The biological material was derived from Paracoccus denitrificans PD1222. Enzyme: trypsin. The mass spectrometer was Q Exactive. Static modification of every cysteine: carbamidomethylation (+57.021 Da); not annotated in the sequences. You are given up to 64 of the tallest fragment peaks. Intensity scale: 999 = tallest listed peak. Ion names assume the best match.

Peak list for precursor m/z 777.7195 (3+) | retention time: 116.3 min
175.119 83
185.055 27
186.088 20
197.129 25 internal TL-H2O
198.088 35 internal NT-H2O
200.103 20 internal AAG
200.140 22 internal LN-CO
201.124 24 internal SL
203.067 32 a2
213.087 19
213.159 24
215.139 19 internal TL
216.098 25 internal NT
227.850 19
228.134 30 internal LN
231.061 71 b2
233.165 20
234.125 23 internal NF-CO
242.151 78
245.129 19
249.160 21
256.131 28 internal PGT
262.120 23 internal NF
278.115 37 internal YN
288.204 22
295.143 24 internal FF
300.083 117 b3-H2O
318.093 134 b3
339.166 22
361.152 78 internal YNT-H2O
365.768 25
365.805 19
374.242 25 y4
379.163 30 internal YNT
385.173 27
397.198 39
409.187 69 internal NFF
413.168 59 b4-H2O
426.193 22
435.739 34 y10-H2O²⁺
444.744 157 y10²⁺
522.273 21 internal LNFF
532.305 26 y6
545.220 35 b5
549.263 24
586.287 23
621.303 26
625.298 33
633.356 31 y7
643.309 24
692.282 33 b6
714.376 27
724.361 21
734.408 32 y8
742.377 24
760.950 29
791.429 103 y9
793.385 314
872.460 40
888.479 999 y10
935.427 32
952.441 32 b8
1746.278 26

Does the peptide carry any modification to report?
The answer is no.

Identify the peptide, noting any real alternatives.
DDSLNFFIYNTLPGTTSAAGVK (prob. 0.99)